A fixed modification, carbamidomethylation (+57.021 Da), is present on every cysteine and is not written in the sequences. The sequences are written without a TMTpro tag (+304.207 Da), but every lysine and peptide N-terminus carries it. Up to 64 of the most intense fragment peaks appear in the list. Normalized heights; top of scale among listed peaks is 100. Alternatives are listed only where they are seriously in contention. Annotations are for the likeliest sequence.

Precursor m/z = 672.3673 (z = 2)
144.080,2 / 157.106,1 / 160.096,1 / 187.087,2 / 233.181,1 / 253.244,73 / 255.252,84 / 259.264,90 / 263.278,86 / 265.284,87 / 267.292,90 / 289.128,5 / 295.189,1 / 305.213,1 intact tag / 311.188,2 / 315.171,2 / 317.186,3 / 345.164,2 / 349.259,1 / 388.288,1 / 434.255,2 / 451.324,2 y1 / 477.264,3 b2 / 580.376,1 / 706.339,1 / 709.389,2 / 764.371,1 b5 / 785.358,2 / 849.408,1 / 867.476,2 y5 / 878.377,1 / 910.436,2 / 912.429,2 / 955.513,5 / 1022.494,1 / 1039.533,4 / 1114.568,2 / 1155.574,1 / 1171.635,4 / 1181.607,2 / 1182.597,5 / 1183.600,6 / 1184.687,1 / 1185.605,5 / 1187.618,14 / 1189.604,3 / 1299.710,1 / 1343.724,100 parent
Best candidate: GDTGEEK, probability 0.90
Modifications: only the fixed ones | Calculated monoisotopic mass: 1342.7226 Da | Neutral mass: 1342.720 Da

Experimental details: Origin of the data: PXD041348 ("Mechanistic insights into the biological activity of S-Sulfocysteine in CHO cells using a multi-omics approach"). In terms of species, the sample is from Cricetulus griseus. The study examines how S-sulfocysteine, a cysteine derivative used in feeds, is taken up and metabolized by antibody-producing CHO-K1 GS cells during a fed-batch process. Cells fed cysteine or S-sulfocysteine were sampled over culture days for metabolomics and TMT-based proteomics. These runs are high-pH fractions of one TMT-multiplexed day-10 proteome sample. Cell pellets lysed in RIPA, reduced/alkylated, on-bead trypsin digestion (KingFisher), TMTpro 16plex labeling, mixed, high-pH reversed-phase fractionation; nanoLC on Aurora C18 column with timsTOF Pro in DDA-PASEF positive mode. Sample details: run type: fraction series; strain: CHO-K1 GS; material: cells; extract: tryptic peptides, high pH reversed-phase fraction; fraction: fraction 1. Proteolytic enzyme: trypsin. Analysis was carried out on timsTOF Pro.